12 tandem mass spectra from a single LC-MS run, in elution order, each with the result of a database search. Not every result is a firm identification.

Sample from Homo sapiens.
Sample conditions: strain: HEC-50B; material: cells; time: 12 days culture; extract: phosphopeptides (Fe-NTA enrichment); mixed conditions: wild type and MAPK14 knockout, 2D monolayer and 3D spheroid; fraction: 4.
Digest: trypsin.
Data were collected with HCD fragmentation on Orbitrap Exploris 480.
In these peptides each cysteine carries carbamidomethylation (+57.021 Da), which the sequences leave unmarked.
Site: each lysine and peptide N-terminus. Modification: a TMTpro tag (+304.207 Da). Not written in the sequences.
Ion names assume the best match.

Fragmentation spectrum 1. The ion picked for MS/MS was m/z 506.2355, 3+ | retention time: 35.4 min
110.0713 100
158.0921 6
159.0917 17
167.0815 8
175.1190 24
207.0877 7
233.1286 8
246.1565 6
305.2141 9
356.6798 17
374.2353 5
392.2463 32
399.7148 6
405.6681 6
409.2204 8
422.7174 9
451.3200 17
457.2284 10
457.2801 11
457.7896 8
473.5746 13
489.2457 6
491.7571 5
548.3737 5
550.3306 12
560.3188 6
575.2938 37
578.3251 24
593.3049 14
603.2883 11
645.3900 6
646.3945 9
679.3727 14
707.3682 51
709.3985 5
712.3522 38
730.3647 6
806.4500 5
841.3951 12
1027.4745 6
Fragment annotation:
110.0713 → Imm-H
158.0921 → y1-NH3
159.0917 → Imm-W
175.1190 → y1
246.1565 → y2
305.2141 → intact tag
356.6798 → y6-H3PO4++
392.2463 → b1
405.6681 → y6++
409.2204 → y3
422.7174 → b4++
457.2284 → b5-H3PO4++
473.5746 → precursor-H3PO4+++
489.2457 → y4-NH3
550.3306 → a2
560.3188 → b2-H2O
575.2938 → y5-H3PO4
578.3251 → b2
679.3727 → a3
707.3682 → b3
712.3522 → y6-H3PO4
841.3951 → y7-H3PO4
1027.4745 → y8-H3PO4
Peptide call: SWEHS(+79.97)PYAR
Assignment confidence: 99%
Lower-ranked matches: -
Calculated mass: 1515.6832 Da
Cleavages seen: 7 of 8
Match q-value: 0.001
Protein's organism: Homo sapiens
Observed mass: 1515.685 Da
Termini: one end was not made by the enzyme

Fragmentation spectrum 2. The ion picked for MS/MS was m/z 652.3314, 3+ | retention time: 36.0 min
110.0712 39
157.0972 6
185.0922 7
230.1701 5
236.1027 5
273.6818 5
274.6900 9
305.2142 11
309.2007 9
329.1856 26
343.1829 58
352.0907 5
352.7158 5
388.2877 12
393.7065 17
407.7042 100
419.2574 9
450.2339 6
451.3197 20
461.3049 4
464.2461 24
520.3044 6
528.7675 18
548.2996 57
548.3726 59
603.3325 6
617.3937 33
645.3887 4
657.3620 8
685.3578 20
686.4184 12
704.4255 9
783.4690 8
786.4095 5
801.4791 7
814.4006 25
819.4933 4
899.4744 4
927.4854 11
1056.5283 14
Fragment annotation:
110.0712 → Imm-H
157.0972 → internal PS-CO
185.0922 → internal PS
274.6900 → y2++
305.2142 → intact tag
309.2007 → y3-H3PO4++
343.1829 → b3++
352.0907 → internal PSS(+79.97)
352.7158 → y4-H3PO4++
407.7042 → b4++
419.2574 → b1
450.2339 → y5++
451.3197 → y1
464.2461 → b5++
520.3044 → a2
528.7675 → b6++
548.2996 → b2
548.3726 → y2
617.3937 → y3-H3PO4
657.3620 → a3
685.3578 → b3
704.4255 → y4-H3PO4
786.4095 → a4
801.4791 → y5-H3PO4
814.4006 → b4
927.4854 → b5
1056.5283 → b6
Peptide call: NEHELEPSS(+79.97)PK
Assignment confidence: 98%
Lower-ranked matches: -
Calculated mass: 1953.9694 Da
Cleavages seen: 8 of 10
Protein's organism: Homo sapiens
Observed mass: 1953.972 Da
Termini: one end was not made by the enzyme

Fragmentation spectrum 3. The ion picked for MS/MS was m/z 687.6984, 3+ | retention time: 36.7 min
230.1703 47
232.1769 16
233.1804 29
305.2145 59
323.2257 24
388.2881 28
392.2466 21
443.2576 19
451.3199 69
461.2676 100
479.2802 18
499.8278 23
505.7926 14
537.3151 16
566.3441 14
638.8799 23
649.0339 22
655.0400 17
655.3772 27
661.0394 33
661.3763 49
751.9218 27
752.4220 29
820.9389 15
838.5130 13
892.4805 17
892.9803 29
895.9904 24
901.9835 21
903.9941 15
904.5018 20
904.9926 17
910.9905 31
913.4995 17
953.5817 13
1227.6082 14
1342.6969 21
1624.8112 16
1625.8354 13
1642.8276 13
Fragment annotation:
305.2145 → intact tag
392.2466 → b1
451.3199 → y1
461.2676 → b2-H3PO4
499.8278 → y3++
566.3441 → y2
655.0400 → precursor-H3PO4+++
655.3772 → precursor-H3PO4+++ isotope
751.9218 → y7++
752.4220 → y7++ isotope
Peptide call: SS(+79.97)PYEDKDK
Assignment confidence: 95%
Lower-ranked matches: -
Calculated mass: 2060.0649 Da
Cleavages seen: 5 of 8
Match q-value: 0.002
Protein's organism: Homo sapiens
Observed mass: 2060.073 Da
Termini: one end was not made by the enzyme

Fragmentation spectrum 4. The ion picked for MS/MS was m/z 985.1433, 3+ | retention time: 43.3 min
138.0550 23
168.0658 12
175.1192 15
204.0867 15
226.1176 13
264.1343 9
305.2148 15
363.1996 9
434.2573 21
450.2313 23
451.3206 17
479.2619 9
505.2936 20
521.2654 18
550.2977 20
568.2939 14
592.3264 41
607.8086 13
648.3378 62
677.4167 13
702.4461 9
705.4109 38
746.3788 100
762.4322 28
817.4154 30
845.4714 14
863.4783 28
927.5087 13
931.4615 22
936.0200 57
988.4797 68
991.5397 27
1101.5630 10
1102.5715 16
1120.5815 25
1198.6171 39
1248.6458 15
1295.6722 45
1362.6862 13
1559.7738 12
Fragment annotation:
175.1192 → y1
226.1176 → internal PQ
305.2148 → intact tag
363.1996 → y3
434.2573 → b1
450.2313 → y4
479.2619 → internal PPLGN
505.2936 → b2
521.2654 → y5
550.2977 → internal PPLGNA
592.3264 → b3
648.3378 → y13++
677.4167 → a4
705.4109 → b4
746.3788 → y7
762.4322 → b5
817.4154 → y8
845.4714 → b6-H2O
863.4783 → b6
931.4615 → y9
988.4797 → y10
991.5397 → b7
1101.5630 → y11
1102.5715 → b8-H2O
1120.5815 → b8
1198.6171 → y12
1248.6458 → b9
1295.6722 → y13
1362.6862 → b10
1559.7738 → b12-H3PO4
Peptide call: EASLGTQEQNQS(+79.97)PPLGNAPQASTSR selected as M+1
Assignment confidence: 99%
Lower-ranked matches: -
Calculated mass: 2951.3947 Da
Cleavages seen: 21 of 24
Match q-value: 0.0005
Protein's organism: Homo sapiens
Observed mass: 2952.408 Da (M+1 peak)

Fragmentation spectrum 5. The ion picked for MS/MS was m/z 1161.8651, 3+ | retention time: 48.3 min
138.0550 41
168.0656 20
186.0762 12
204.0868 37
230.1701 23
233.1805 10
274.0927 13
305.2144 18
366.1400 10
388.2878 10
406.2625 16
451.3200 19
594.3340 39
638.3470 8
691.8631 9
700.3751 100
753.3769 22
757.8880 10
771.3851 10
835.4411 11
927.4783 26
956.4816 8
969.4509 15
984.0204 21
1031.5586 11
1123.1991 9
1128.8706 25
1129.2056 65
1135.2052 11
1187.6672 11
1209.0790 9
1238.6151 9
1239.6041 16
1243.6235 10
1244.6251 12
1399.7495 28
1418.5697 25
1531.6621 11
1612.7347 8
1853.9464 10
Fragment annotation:
305.2144 → intact tag
406.2625 → b1
451.3200 → y1
594.3340 → y7++
638.3470 → b3-H2O
691.8631 → y9-NH3++
700.3751 → y9++
753.3769 → b4-H2O
757.8880 → y10++
771.3851 → b4
835.4411 → y4
927.4783 → y13++
969.4509 → b6-H3PO4
984.0204 → y14++
1031.5586 → y6
1128.8706 → precursor-H3PO4+++
1129.2056 → precursor-H3PO4+++ isotope
1187.6672 → y7
1399.7495 → y9
1418.5697 → b10-H3PO4
1531.6621 → b11-H3PO4
1853.9464 → y13
Peptide call: TYSDT(+79.97)DSCSDIPLEDPDRPVHCSK selected as M+1
Assignment confidence: 55%
Lower-ranked matches: TYS(+79.97)DTDSCSDIPLEDPDRPVHCSK selected as M+1, probability 15%; TYSDTDS(+79.97)CSDIPLEDPDRPVHCSK selected as M+1, probability 10%; anything else, probability 20%
Too few site-determining ions to place the modification firmly.
Protein's organism: Homo sapiens
Observed mass: 3482.573 Da (M+1 peak)

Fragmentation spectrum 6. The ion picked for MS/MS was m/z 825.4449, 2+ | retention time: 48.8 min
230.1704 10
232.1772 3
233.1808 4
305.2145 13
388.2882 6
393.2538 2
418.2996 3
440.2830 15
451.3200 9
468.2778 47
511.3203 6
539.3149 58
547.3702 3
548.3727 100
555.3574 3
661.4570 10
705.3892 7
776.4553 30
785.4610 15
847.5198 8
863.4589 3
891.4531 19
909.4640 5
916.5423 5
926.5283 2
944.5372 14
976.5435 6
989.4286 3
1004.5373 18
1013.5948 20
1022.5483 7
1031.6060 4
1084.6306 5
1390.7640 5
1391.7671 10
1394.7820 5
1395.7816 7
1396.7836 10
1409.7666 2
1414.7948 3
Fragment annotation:
305.2145 → intact tag
440.2830 → a1
451.3200 → y1
468.2778 → b1
511.3203 → a2
539.3149 → b2
548.3727 → y2
661.4570 → y3
705.3892 → b4-H3PO4
776.4553 → precursor-H3PO4++
847.5198 → y5
891.4531 → b6-H3PO4
916.5423 → y6-H3PO4
989.4286 → b6
1004.5373 → b7-H3PO4
1013.5948 → y7-H3PO4
1084.6306 → y8-H3PO4
Peptide call: YAPS(+79.97)GEIPK
Assignment confidence: 99%
Lower-ranked matches: -
Calculated mass: 1648.8723 Da
Cleavages seen: 6 of 8
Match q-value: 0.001
Protein's organism: Homo sapiens
Observed mass: 1648.875 Da
Termini: one end was not made by the enzyme

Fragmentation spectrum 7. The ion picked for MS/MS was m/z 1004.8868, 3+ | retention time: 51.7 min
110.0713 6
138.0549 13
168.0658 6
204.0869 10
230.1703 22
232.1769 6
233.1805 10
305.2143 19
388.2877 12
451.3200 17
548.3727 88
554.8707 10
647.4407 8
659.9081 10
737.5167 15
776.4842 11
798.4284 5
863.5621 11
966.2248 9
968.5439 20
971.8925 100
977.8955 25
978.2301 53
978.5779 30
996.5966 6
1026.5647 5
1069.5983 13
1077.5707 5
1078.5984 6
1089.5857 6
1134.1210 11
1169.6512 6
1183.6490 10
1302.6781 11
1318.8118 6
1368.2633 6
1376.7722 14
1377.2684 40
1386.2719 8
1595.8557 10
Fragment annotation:
305.2143 → intact tag
451.3200 → y1
548.3727 → y2
647.4407 → y3
659.9081 → b7-H3PO4++
737.5167 → b1
776.4842 → y4
798.4284 → y12++
863.5621 → b3-H3PO4
968.5439 → y15++
971.8925 → precursor-H3PO4+++
978.5779 → b4-H3PO4
1069.5983 → b15-H3PO4++
1077.5707 → y7
1134.1210 → b16-H3PO4++
1183.6490 → b17-H3PO4++
1302.6781 → y9
1318.8118 → b7-H3PO4
1595.8557 → y12
Peptide call: KGS(+79.97)DALRPPVPQGEDEVPK selected as M+1
Assignment confidence: 99%
Lower-ranked matches: -
Calculated mass: 3010.6310 Da
Cleavages seen: 9 of 18
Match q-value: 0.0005
Protein's organism: Homo sapiens
Observed mass: 3011.639 Da (M+1 peak)

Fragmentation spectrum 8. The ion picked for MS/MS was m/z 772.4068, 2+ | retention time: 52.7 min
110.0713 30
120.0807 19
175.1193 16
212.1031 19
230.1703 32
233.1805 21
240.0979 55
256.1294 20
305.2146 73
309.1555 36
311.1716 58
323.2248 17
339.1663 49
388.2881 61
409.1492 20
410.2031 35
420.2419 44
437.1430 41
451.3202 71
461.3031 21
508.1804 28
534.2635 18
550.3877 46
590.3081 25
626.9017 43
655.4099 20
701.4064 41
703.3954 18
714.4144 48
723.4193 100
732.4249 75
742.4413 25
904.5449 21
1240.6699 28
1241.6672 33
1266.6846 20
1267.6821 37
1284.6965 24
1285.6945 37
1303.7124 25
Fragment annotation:
120.0807 → Imm-F
305.2146 → intact tag
420.2419 → b1
451.3202 → y1
590.3081 → b3-H3PO4
655.4099 → y3
703.3954 → b4-H3PO4
742.4413 → y4
Peptide call: DTS(+79.97)LSGFK selected as M+1
Assignment confidence: 70%
Lower-ranked matches: DT(+79.97)SLSGFK selected as M+1, probability 20%
Too few site-determining ions to place the modification firmly.
Protein's organism: Homo sapiens
Observed mass: 1542.799 Da (M+1 peak)

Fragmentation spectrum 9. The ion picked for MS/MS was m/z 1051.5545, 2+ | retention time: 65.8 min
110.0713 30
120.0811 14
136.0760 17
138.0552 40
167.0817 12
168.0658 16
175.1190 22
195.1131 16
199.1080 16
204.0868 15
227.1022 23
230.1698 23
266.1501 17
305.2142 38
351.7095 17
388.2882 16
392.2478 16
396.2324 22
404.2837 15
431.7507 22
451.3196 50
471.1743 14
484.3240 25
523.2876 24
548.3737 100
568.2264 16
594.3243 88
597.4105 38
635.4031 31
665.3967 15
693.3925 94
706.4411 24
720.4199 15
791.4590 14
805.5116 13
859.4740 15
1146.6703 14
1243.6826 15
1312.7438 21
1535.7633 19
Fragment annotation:
305.2142 → intact tag
392.2478 → b1
451.3196 → y1
523.2876 → b2
548.3737 → y2
594.3243 → b3
635.4031 → y3
665.3967 → a4
693.3925 → b4
706.4411 → y4
805.5116 → y5
859.4740 → b6-H3PO4
Peptide call: SMAVPS(+79.97)PGWVASPK
Assignment confidence: 99%
Lower-ranked matches: -
Calculated mass: 2101.0928 Da
Cleavages seen: 9 of 13
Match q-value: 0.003
Protein's organism: Homo sapiens
Observed mass: 2101.094 Da
Termini: one end was not made by the enzyme

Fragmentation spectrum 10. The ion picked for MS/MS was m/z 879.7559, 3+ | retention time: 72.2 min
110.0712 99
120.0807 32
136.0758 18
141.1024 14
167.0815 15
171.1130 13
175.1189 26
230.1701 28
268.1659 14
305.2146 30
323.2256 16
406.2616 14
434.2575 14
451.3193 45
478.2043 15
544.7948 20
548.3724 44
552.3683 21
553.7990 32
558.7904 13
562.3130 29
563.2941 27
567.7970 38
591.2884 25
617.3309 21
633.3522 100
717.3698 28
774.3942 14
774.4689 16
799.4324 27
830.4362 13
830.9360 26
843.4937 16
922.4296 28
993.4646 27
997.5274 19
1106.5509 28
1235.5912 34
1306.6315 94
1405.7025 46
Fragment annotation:
110.0712 → Imm-H
171.1130 → internal VA
175.1189 → y1
305.2146 → intact tag
406.2616 → a1
434.2575 → b1
562.3130 → b3
567.7970 → b9-H3PO4++
617.3309 → b10-H3PO4++
633.3522 → b4
717.3698 → b12-H3PO4++
799.4324 → b6-H3PO4
922.4296 → y8
993.4646 → y9
997.5274 → b8-H3PO4
1106.5509 → y10
1235.5912 → y11
1306.6315 → y12
1405.7025 → y13
Peptide call: EGAAPS(+79.97)PTHVAELATMEVESAR
Assignment confidence: 95%
Lower-ranked matches: -
Calculated mass: 2636.2478 Da
Cleavages seen: 10 of 21
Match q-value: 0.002
Protein's organism: Homo sapiens
Observed mass: 2636.246 Da
Termini: one end was not made by the enzyme

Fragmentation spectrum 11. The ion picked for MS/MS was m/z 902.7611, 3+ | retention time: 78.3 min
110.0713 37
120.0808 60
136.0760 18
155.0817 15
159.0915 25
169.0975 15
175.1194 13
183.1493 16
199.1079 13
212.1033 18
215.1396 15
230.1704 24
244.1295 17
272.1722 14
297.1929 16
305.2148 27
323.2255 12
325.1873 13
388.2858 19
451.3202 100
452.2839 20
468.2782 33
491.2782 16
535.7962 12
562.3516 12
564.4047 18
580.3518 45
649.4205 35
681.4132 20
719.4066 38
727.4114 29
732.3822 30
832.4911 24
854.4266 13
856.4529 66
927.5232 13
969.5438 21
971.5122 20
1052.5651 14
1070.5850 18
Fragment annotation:
120.0808 → Imm-F
215.1396 → internal LT
305.2148 → intact tag
451.3202 → y1
452.2839 → b1
562.3516 → y2-H2O
681.4132 → y3
727.4114 → b3
856.4529 → b4
969.5438 → b5
1052.5651 → b6-H2O
1070.5850 → b6
Peptide call: FQFELTLEEDGES(+79.97)DTEK selected as M+1
Assignment confidence: 95%
Lower-ranked matches: -
Calculated mass: 2704.2654 Da
Cleavages seen: 7 of 16
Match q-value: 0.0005
Protein's organism: Homo sapiens
Observed mass: 2705.261 Da (M+1 peak)

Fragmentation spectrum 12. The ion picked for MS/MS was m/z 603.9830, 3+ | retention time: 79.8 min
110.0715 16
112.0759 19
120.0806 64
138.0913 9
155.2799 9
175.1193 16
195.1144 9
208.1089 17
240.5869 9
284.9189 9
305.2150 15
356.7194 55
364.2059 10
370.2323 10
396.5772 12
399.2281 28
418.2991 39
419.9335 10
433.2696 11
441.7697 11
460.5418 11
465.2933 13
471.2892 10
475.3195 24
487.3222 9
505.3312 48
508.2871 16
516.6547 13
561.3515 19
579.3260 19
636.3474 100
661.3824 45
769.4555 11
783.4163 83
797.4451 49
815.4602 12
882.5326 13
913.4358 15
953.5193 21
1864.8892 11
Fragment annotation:
120.0806 → Imm-F
175.1193 → y1
305.2150 → intact tag
418.2991 → b1
487.3222 → b2-H2O
505.3312 → b2
508.2871 → y4
579.3260 → y5
636.3474 → y6
661.3824 → b4-H3PO4
783.4163 → y7
815.4602 → b6-H3PO4
913.4358 → b6
953.5193 → y9
Peptide call: LSSS(+79.97)PGLFGAFSVR selected as M+1
Assignment confidence: 70%
Lower-ranked matches: LSS(+79.97)SPGLFGAFSVR selected as M+1, probability 25%
Too few site-determining ions to place the modification firmly.
Protein's organism: Homo sapiens
Observed mass: 1808.927 Da (M+1 peak)